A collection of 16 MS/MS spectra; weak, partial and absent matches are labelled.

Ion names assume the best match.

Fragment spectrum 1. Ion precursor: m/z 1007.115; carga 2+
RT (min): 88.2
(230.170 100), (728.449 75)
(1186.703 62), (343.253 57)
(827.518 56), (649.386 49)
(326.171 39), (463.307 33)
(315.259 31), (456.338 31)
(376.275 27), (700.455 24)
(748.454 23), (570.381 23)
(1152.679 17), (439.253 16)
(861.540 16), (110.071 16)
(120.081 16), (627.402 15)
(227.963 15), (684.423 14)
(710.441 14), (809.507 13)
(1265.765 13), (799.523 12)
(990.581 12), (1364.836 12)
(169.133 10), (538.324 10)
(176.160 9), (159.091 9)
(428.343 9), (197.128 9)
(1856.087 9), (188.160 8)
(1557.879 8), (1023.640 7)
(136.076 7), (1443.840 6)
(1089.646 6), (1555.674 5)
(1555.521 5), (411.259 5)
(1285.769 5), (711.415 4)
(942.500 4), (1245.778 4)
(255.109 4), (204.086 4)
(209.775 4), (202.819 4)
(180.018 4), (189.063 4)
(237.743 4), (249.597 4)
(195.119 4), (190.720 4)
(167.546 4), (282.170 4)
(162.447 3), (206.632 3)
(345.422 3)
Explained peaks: immonium W 159.091; int VP-CO 169.133; int VP 197.128; tag ion 230.170; a(1) 315.259; int PVE 326.171; b(1) 343.253; y(1) 376.275; a(2) 428.343; int PVEI 439.253; b(2) 456.338; y(2) 463.307; int PVEIV 538.324; b(3) 570.381; b(4) 627.402; y(3) 649.386; a(5) 700.455; b(5)-H2O 710.441; b(5) 728.449; y(4) 748.454; a(6) 799.523; b(6)-H2O 809.507; b(6) 827.518; y(5) 861.540; y(6) 990.581; b(8) 1023.640; y(7) 1089.646; b(9) 1152.679; y(8) 1186.703; b(10) 1265.765; y(9) 1285.769; b(11) 1364.836; y(11) 1443.840; y(12) 1557.879
Proposed peptides:
#1 (+229.16)-LINGTVPVEIVWSK(+229.16) | 0.99
Modified residues: a TMT 6/10/11-plex tag on the N-terminus and a TMT 6/10/11-plex tag on K14 | Chemical formula: C89[13C]8H159N19[15N]2O24 | Source protein: Bifunctional glutamate/proline--tRNA ligase (GluProRS, P28668) | Residues: 22-35 | Residues whose order the peaks leave open: none

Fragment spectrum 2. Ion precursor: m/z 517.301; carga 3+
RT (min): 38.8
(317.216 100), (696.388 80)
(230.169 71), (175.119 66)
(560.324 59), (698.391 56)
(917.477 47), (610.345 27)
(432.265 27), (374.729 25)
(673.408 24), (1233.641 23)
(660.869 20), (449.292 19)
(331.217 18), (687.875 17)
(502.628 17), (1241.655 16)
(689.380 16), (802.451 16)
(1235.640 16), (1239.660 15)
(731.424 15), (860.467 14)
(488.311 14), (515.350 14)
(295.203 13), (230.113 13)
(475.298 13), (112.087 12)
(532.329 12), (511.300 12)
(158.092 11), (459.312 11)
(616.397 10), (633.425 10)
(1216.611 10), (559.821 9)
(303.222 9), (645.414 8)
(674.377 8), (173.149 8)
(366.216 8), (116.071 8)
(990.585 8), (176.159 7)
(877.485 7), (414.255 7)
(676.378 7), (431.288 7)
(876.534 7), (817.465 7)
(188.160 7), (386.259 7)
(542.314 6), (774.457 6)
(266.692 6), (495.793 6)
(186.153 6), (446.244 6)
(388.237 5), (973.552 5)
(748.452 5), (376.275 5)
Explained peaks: immonium R-NH3 112.087; y(1)-NH3 158.092; y(1) 175.119; int TQ 230.113; tag ion 230.169; y(2)(2+) 266.692; a(1) 303.222; y(3)(2+) 317.216; b(1) 331.217; y(4)-NH3(2+) 366.216; y(4)(2+) 374.729; b(2)-H2O 414.255; b(2) 432.265; int TK(+229.16) 459.312; y(6)(2+) 495.793; prec-H2O(3+) 511.300; y(2)-NH3 515.350; a(3) 532.329; b(3)-H2O 542.314; y(7)(2+) 559.821; b(3) 560.324; y(8)(2+) 610.345; y(3)-NH3 616.397; y(3) 633.425; a(4) 645.414; b(4) 673.408; y(4)-NH3 731.424; y(4) 748.452; a(5) 774.457; b(5) 802.451; y(5)-NH3 860.467; b(6) 917.477; y(6)-NH3 973.552; y(6) 990.585
Proposed peptides:
#1 (+229.16)-TTQLEDTK(+229.16)R | 0.99
Modified residues: a TMT 6/10/11-plex tag on the N-terminus and a TMT 6/10/11-plex tag on K8 | Chemical formula: C60[13C]8H118N16[15N]2O22 | Residues whose order the peaks leave open: none

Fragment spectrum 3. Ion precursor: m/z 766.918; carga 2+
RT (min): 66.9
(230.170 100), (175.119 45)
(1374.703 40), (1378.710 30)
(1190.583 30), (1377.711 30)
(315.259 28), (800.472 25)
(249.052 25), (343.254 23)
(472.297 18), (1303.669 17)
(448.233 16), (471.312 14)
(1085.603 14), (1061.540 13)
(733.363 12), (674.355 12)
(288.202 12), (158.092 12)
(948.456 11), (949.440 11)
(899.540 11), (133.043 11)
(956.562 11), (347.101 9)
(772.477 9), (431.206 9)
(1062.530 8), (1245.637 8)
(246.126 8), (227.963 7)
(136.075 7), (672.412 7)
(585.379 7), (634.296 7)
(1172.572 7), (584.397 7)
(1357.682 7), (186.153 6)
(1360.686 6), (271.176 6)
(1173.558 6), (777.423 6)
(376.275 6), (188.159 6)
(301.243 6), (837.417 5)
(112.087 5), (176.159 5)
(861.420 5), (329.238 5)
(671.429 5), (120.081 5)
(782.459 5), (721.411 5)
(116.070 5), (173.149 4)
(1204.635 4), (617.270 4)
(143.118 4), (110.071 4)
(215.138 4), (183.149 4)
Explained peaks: immonium R-NH3 112.087; immonium C(cam) 133.043; y(1)-NH3 158.092; y(1) 175.119; tag ion 230.170; y(2)-NH3 271.176; y(2) 288.202; a(1) 315.259; b(1) 343.254; int GEC(+57.02) 347.101; y(3)-NH3 431.206; y(3) 448.233; b(2) 472.297; b(3) 585.379; y(5)-NH3 617.270; y(5) 634.296; b(4) 672.412; y(6) 733.363; a(5) 772.477; b(5)-H2O 782.459; b(5) 800.472; y(7) 861.420; b(6) 899.540; y(8) 948.456; b(7) 956.562; y(9) 1061.540; b(8) 1085.603; y(10)-H2O 1172.572; y(10)-NH3 1173.558; y(10) 1190.583; b(9) 1245.637
Proposed peptides:
#1 (+229.16)-IQ(+0.98)LSQVGEC(+57.02)LR | 0.85
#2 (+229.16)-IQLSQ(+0.98)VGEC(+57.02)LR | 0.10
Too few site-determining ions to place the modification firmly.
Modified residues: a TMT 6/10/11-plex tag on the N-terminus, deamidation on Q2 and carbamidomethylation on C9 | Chemical formula: C62[13C]4H114N17[15N]O21S | Source protein: Myosin-2 essential light chain (Mlc-c, P54357) | Residues: 27-37 | Residues whose order the peaks leave open: none

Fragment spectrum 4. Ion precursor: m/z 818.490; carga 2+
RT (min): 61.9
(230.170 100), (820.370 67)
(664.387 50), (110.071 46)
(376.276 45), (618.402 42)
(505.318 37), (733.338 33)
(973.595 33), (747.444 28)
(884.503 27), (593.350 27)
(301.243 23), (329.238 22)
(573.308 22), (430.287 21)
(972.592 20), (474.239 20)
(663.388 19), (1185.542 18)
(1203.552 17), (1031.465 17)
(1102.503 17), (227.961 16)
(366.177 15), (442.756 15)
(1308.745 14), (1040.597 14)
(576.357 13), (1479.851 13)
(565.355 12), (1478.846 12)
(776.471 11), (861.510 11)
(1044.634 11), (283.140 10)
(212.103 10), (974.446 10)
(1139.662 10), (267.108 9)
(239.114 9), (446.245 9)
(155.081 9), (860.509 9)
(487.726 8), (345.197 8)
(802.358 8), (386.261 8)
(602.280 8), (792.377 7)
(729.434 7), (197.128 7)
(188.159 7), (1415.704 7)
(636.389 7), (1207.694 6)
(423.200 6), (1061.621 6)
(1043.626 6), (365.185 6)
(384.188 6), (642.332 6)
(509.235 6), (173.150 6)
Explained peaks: tag ion 230.170; a(1) 301.243; b(1) 329.238; y(1) 376.276; b(2) 430.287; y(2) 505.318; a(3) 565.355; y(3) 576.357; b(3) 593.350; a(4) 636.389; y(4) 663.388; b(4) 664.387; y(5) 776.471; b(6) 860.509; y(7) 972.592; b(7) 973.595; y(8) 1043.626
Proposed peptides:
#1 (+229.16)-VTYAPVISAEK(+229.16) | 0.99
Modified residues: a TMT 6/10/11-plex tag on the N-terminus and a TMT 6/10/11-plex tag on K11 | Chemical formula: C70[13C]8H128N14[15N]2O21 | Residues whose order the peaks leave open: P5-V6

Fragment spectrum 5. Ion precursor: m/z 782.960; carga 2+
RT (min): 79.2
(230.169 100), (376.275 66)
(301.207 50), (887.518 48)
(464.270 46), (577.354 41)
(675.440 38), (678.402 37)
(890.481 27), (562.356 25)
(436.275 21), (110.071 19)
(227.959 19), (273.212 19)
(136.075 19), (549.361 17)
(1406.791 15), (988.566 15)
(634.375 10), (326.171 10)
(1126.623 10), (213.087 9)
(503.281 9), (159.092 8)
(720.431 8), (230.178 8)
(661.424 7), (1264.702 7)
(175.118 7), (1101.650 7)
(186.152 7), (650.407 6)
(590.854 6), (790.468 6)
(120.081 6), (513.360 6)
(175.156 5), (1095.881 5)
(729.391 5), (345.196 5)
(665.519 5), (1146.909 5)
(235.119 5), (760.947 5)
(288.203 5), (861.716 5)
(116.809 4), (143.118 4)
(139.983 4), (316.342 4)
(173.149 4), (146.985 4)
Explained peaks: immonium Y 136.075; immonium W 159.092; int PD 213.087; tag ion 230.169; a(1) 273.212; b(1) 301.207; int PDL 326.171; y(1) 376.275; a(2) 436.275; b(2) 464.270; a(3) 549.361; y(2) 562.356; b(3) 577.354; a(4) 650.407; y(3) 675.440; b(4) 678.402; y(4) 790.468; y(5) 887.518; b(6) 890.481; y(6) 988.566; y(7) 1101.650; y(8) 1264.702
Proposed peptides:
#1 (+229.16)-AYLTPDLWK(+229.16) | 0.99
Modified residues: a TMT 6/10/11-plex tag on the N-terminus and a TMT 6/10/11-plex tag on K9 | Chemical formula: C70[13C]8H119N13[15N]2O18 | Source protein: Small ribosomal subunit protein uS5 (RpS2, P31009) | Residues: 232-240 | Residues whose order the peaks leave open: none

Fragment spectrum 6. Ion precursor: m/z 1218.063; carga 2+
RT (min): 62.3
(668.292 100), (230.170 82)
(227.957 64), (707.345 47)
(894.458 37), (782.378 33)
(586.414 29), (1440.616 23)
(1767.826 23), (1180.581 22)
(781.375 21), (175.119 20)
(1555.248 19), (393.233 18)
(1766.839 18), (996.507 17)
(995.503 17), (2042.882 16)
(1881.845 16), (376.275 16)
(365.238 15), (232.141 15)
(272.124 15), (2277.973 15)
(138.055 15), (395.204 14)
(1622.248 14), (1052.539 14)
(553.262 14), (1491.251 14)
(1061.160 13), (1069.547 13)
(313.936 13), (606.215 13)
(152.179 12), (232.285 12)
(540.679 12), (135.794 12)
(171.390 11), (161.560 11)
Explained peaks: y(1) 175.119; tag ion 230.170; y(2) 232.141; a(1) 365.238; b(1) 393.233; y(3) 395.204; b(2) 553.262; b(3) 668.292; y(6) 707.345; b(4) 781.375; b(4) isotope 782.378; b(5) 894.458; b(6) 995.503; b(6) isotope 996.507; b(7) 1052.539; b(8) 1180.581; y(15) 1766.839; y(16) 1881.845
Proposed peptides:
#1 (+229.16)-YC(+57.02)DLITGQC(+57.02)QC(+57.02)VPNTYGR selected as M+1 | 0.98
Modified residues: a TMT 6/10/11-plex tag on the N-terminus, carbamidomethylation on C2, carbamidomethylation on C9 and carbamidomethylation on C11 | Chemical formula: C99[13C]4H161N28[15N]O33S3 | Source protein: Laminin subunit beta-1 (LanB1, P11046) | Residues: 848-865 | Residues whose order the peaks leave open: C9-V12, P13-T15

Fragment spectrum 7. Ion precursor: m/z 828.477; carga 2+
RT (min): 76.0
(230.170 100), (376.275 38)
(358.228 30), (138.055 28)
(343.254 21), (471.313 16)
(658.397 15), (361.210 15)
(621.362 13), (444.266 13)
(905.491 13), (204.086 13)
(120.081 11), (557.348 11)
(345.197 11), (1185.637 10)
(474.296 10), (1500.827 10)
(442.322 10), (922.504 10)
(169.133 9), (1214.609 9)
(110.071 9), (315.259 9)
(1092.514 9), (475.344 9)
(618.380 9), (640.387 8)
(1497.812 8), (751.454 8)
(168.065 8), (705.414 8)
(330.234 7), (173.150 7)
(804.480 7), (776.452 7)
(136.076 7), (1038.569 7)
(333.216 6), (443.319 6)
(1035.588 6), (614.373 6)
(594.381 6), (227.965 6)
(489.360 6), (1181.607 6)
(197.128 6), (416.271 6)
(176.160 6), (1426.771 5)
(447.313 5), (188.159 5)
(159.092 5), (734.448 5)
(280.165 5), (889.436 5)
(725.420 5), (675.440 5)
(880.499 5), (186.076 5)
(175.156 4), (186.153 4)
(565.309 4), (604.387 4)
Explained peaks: immonium F 120.081; tag ion 230.170; a(1) 333.216; b(1) 361.210; y(1) 376.275; b(2) 474.296; b(3) 621.362; b(4) 734.448; y(7) 922.504; y(8) 1035.588
Proposed peptides:
#1 (+229.16)-MLFLGTAETSK(+229.16) | 0.99
Modified residues: a TMT 6/10/11-plex tag on the N-terminus and a TMT 6/10/11-plex tag on K11 | Chemical formula: C69[13C]8H128N14[15N]2O21S | Source protein: DNA damage-binding protein 1 (pic, Q9XYZ5) | Residues: 282-292 | Residues whose order the peaks leave open: G5-S10

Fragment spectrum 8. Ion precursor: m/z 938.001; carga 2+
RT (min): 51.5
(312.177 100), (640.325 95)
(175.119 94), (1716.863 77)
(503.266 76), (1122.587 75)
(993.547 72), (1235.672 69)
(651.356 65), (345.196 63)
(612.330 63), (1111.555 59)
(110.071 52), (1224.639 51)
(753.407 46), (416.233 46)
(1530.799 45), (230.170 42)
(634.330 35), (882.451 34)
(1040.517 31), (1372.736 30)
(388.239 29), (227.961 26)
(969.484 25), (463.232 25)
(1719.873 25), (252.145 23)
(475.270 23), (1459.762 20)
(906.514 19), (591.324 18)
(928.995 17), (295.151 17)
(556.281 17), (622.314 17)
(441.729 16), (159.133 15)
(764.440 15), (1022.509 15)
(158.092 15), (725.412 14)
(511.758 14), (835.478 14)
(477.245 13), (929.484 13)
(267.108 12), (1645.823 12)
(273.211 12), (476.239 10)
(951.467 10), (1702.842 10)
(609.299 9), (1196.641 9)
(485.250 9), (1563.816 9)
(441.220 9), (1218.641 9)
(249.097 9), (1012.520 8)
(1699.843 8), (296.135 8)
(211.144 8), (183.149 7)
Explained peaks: immonium H 110.071; y(1)-NH3 158.092; y(1) 175.119; int LP-CO 183.149; int LP 211.144; tag ion 230.170; int EH-H2O 249.097; int EH 267.108; y(2)-NH3 295.151; int ASH 296.135; y(2) 312.177; b(1) 345.196; a(2) 388.239; b(2) 416.233; y(3) 441.220; a(3) 475.270; b(7)-H2O(2+) 476.239; int PLEH 477.245; b(7)(2+) 485.250; b(3) 503.266; b(8)-H2O(2+) 511.758; b(9)(2+) 556.281; a(4) 612.330; b(4)-H2O 622.314; y(5)-NH3 634.330; b(4) 640.325; y(5) 651.356; a(5) 725.412; b(5) 753.407; y(6) 764.440; y(7) 835.478; b(6) 882.451; y(8) 906.514; prec-H2O(2+) 928.995; prec-NH3(2+) 929.484; b(7)-H2O 951.467; b(7) 969.484; y(9) 993.547; a(8) 1012.520; b(8)-H2O 1022.509; b(8) 1040.517; b(9) 1111.555; y(10) 1122.587; a(10) 1196.641; y(11)-NH3 1218.641; b(10) 1224.639; y(11) 1235.672; y(12) 1372.736; y(13) 1459.762; y(14) 1530.799; b(13) 1563.816
Proposed peptides:
#1 (+229.16)-DASHIESAALPLEHR | 0.99
Modified residues: a TMT 6/10/11-plex tag on the N-terminus | Chemical formula: C78[13C]4H132N23[15N]O26 | Source protein: Dusky-like, isoform A (dyl, Q9VZE0) | Residues: 29-43 | Residues whose order the peaks leave open: P11-L12

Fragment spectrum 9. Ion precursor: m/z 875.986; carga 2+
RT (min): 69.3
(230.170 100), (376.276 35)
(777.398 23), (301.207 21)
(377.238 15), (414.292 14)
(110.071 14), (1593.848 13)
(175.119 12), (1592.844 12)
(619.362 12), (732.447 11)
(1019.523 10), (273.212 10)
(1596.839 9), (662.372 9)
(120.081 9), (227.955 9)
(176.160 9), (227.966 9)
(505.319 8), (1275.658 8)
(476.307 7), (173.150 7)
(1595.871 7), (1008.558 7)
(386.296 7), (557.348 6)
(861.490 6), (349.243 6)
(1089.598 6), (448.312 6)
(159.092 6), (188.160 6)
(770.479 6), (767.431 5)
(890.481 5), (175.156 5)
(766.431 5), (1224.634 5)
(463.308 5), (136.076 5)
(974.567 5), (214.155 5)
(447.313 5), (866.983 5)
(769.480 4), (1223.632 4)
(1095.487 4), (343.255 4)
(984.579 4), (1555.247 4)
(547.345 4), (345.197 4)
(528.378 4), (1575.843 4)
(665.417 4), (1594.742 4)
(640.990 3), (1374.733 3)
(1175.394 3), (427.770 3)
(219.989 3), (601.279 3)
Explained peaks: immonium F 120.081; tag ion 230.170; a(1) 349.243; y(1) 376.276; b(1) 377.238; a(2) 448.312; b(2) 476.307; y(2) 505.319; b(3) 547.345; y(3) 619.362; b(4) 662.372; y(4) 732.447; b(5) 777.398; y(5) 861.490; prec-H2O(2+) 866.983; b(6) 890.481; y(6) 974.567; b(7) 1019.523; y(7) 1089.598; y(9) 1275.658; y(10) 1374.733
Proposed peptides:
#1 (+229.16)-FVADDIELNEK(+229.16) | 0.99
Modified residues: a TMT 6/10/11-plex tag on the N-terminus and a TMT 6/10/11-plex tag on K11 | Chemical formula: C73[13C]8H129N15[15N]2O25 | Source protein: E3 ubiquitin-protein ligase listerin (Ltn1, Q9VW09) | Residues: 1398-1408 | Residues whose order the peaks leave open: none

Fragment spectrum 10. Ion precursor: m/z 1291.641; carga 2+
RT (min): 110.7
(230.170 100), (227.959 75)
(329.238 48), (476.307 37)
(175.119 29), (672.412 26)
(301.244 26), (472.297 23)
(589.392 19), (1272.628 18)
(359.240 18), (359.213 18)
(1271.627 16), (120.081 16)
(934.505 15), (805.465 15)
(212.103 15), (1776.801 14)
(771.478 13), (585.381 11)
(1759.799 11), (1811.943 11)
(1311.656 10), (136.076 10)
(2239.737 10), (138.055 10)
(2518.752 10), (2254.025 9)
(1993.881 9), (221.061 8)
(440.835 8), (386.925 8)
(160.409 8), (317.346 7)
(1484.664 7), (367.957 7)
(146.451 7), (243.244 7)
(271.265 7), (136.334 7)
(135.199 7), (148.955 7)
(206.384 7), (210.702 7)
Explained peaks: immonium F 120.081; immonium Y 136.076; y(1) 175.119; tag ion 230.170; a(1) 301.244; b(1) 329.238; b(2) 476.307; b(3) 589.392; b(5) 805.465; b(6) 934.505; y(10) 1271.627; y(10) isotope 1272.628; y(14) 1776.801
Proposed peptides:
#1 (+229.16)-VFITDEFNDMMPNYLSFIR selected as M+1 | 0.90
Modified residues: a TMT 6/10/11-plex tag on the N-terminus | Chemical formula: C116[13C]4H178N25[15N]O33S2 | Source protein: Heat shock protein 83 (Gp93, Q9VAY2) | Residues: 415-433 | Residues whose order the peaks leave open: T4-D5, F7-D9, M10-I18

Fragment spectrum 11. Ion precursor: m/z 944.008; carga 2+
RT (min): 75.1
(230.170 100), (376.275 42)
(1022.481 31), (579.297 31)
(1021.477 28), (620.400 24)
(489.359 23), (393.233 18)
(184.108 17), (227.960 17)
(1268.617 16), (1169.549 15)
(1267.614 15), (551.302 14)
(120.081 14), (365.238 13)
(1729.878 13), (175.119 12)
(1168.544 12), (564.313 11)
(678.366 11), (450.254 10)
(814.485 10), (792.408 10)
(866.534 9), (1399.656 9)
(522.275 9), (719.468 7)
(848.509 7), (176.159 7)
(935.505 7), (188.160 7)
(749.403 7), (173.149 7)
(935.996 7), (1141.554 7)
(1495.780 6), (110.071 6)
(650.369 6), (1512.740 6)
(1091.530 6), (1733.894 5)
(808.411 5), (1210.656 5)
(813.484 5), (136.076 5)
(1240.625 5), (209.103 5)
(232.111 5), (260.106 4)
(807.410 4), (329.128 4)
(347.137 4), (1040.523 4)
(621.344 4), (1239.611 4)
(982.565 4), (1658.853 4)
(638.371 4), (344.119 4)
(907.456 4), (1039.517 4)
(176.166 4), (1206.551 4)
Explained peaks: immonium F 120.081; immonium Y 136.076; tag ion 230.170; int NND 344.119; a(1) 365.238; y(1) 376.275; b(1) 393.233; b(2) 450.254; y(2) 489.359; a(3) 551.302; b(3) 579.297; y(3) 620.400; a(4) 650.369; b(4) 678.366; y(4) 719.468; b(5) 792.408; y(5) 866.534; b(7) 1021.477; b(7) isotope 1022.481; b(8) 1168.544; b(8) isotope 1169.549; a(9) 1239.611; a(9) isotope 1240.625; b(9) 1267.614; b(9) isotope 1268.617
Proposed peptides:
#1 (+229.16)-YGEVNNDFVMIK(+229.16) | 0.99
Modified residues: a TMT 6/10/11-plex tag on the N-terminus and a TMT 6/10/11-plex tag on K12 | Chemical formula: C80[13C]8H137N17[15N]2O24S | Residues whose order the peaks leave open: N6-D7

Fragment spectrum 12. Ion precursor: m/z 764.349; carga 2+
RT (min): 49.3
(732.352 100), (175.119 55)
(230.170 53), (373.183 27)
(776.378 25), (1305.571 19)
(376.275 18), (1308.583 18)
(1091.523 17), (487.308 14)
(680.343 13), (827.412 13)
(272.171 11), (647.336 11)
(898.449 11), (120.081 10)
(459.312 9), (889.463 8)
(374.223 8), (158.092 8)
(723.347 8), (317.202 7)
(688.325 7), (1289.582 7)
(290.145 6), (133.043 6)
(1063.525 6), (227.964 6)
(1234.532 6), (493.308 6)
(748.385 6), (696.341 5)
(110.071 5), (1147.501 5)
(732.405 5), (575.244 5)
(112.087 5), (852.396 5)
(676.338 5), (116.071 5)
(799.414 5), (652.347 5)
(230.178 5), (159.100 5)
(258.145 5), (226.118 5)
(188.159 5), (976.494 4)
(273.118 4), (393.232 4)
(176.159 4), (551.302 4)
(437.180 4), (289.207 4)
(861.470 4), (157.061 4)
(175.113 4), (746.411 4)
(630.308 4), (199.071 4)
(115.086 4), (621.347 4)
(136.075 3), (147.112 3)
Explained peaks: immonium R-NH3 112.087; immonium C(cam) 133.043; y(1)-NH3 158.092; y(1) 175.119; tag ion 230.170; y(2)-NH3 273.118; a(1) 289.207; y(2) 290.145; b(1) 317.202; y(3)-CH4SO 373.183; b(2) 374.223; y(3) 437.180; a(3) 459.312; b(3) 487.308; y(5)-CH4SO 575.244; b(4) 647.336; y(6)-CH4SO 688.325; prec-CH4SO(2+) 732.352; a(5) 748.385; b(5) 776.378; a(6) 861.470; b(6) 889.463; b(7) 976.494; a(8) 1063.525; b(8) 1091.523; y(10)-CH4SO 1147.501; b(10)-CH4SO 1289.582
Proposed peptides:
#1 (+229.16)-SGLC(+57.02)ELSDM(+15.99)DR | 0.90
Modified residues: a TMT 6/10/11-plex tag on the N-terminus, carbamidomethylation on C4 and oxidation on M9 | Chemical formula: C57[13C]4H103N16[15N]O24S2 | Residues whose order the peaks leave open: none

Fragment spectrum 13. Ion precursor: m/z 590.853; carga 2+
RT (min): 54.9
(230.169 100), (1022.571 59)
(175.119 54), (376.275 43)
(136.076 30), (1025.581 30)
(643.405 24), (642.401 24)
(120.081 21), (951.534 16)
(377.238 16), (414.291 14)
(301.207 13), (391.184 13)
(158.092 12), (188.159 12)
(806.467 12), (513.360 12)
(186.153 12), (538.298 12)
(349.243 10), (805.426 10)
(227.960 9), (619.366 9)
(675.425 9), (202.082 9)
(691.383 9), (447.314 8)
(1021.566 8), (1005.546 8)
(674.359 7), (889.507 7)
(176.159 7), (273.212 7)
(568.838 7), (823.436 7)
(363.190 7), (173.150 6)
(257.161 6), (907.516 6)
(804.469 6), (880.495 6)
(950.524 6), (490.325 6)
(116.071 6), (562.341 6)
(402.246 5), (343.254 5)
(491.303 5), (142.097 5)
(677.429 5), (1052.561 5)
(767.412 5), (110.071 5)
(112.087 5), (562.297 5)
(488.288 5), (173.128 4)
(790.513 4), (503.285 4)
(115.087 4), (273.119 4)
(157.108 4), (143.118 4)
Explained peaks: immonium R-NH3 112.087; immonium Y 136.076; y(1)-H2O 157.108; y(1)-NH3 158.092; y(1) 175.119; tag ion 230.169; y(2)-NH3 257.161; a(1) 273.212; b(1) 301.207; b(2) 414.291; b(3) 513.360; y(4) 538.298; b(4) 642.401; b(4) isotope 643.405
Proposed peptides:
#1 (+229.16)-ALVEYTVR selected as M+1 | 0.98
Modified residues: a TMT 6/10/11-plex tag on the N-terminus | Chemical formula: C51[13C]4H91N12[15N]O15 | Source protein: LD23292p (Mcr, Q9VLT3) | Residues: 1486-1493 | Residues whose order the peaks leave open: Y5-V7

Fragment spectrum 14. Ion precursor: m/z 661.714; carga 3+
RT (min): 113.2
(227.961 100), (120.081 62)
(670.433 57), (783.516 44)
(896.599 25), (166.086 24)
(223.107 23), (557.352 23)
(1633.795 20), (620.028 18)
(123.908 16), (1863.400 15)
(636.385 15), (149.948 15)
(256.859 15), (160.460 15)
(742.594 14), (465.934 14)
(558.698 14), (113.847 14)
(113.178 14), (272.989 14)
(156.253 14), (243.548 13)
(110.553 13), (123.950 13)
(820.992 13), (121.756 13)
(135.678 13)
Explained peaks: immonium F 120.081; y(1) 166.086; y(2) 223.107; b(3) 557.352; b(4) 670.433; b(5) 783.516; b(6) 896.599
Proposed peptides:
#1 (+229.16)-DLVILLFETSLLSSGF | 0.90
Modified residues: a TMT 6/10/11-plex tag on the N-terminus | Chemical formula: C91[13C]4H152N17[15N]O27 | Source protein: Heat shock protein 83 (Hsp83, P02828) | Residues: 646-661 | Residues whose order the peaks leave open: D1-V3, F7-S14

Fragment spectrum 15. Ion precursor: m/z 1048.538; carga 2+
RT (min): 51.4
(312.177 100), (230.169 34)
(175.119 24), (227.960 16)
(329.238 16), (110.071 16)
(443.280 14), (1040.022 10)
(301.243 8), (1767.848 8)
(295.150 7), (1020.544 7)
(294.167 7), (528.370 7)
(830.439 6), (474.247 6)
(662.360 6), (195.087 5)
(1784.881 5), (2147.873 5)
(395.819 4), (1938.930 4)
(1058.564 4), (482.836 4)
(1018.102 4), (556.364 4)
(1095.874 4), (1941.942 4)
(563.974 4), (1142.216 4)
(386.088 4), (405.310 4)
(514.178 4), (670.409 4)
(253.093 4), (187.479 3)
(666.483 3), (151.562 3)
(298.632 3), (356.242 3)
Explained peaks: immonium H 110.071; y(1) 175.119; tag ion 230.169; int DH 253.093; y(2)-H2O 294.167; y(2)-NH3 295.150; a(1) 301.243; y(2) 312.177; b(1) 329.238; b(2) 443.280; a(3) 528.370; b(3) 556.364; b(4) 670.409; b(5) 830.439
Proposed peptides:
#1 (+229.16)-VNINC(+57.02)INQNNGVVDHR selected as M+1 | 0.60
#2 (+229.16)-VNINC(+57.02)IN(+0.98)QNNGVVDHR | 0.15
#3 (+229.16)-VNINC(+57.02)INQNN(+0.98)GVVDHR | 0.10
#4 none of these | 0.15
Deamidation and a 13C precursor both add about 1 Da.
Source protein: GEO06356p1 (Uev1A, Q9VRL1) | Residues: 88-103

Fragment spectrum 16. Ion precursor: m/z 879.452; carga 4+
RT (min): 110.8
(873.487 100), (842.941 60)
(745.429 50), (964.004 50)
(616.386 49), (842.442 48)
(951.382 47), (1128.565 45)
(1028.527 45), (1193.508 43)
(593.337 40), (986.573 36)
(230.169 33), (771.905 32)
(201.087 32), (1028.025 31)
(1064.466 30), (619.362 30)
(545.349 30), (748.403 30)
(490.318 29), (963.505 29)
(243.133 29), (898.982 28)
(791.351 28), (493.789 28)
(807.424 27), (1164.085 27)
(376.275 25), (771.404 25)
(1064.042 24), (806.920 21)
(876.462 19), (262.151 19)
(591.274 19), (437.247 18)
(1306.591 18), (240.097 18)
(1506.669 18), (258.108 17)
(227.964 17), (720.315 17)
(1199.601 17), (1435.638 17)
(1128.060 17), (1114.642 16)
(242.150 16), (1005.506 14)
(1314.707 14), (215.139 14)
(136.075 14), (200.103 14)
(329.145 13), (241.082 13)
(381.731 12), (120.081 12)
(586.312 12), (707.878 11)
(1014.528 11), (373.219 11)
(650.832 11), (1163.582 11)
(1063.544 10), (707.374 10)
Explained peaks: tag ion 230.169; y(1) 376.275; y(2) 490.318; b(7)(2+) 586.312; y(3) 619.362; b(8)(2+) 650.832; b(9)(2+) 707.374; b(9)(2+) isotope 707.878; y(4) 748.403; b(10)(2+) 771.404; b(10)(2+) isotope 771.905; b(11)(2+) 806.920; b(11)(2+) isotope 807.424; b(12)(2+) 842.442; b(12)(2+) isotope 842.941; y(5) 876.462; b(13)(2+) 898.982; b(14)(2+) 963.505; b(14)(2+) isotope 964.004; y(6) 1005.506; b(15)(2+) 1028.025; b(15)(2+) isotope 1028.527; b(16)(2+) 1063.544; b(16)(2+) isotope 1064.042; b(17)(2+) 1128.060; b(18)(2+) 1163.582; y(19)-NH3(2+) 1164.085
Proposed peptides:
#1 (+229.16)-RLEAEK(+100.02)DELQAALEEAEAALEQEENK(+229.16) | 0.65
#2 none of these | 0.35

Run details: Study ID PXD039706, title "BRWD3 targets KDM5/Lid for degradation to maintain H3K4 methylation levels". The biological material was derived from Drosophila melanogaster. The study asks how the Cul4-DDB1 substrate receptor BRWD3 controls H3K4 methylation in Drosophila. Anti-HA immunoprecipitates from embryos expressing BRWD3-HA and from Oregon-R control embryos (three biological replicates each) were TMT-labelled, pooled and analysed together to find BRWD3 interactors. Recorded for this sample: material: embryos; time: 18-24 h after egg laying; extract: anti-HA immunoprecipitation; mixed conditions: BRWD3-HA IP and Oregon-R control IP, 3 replicates each. The sample was digested using trypsin. Spectra from Orbitrap Fusion, fragmentation method HCD.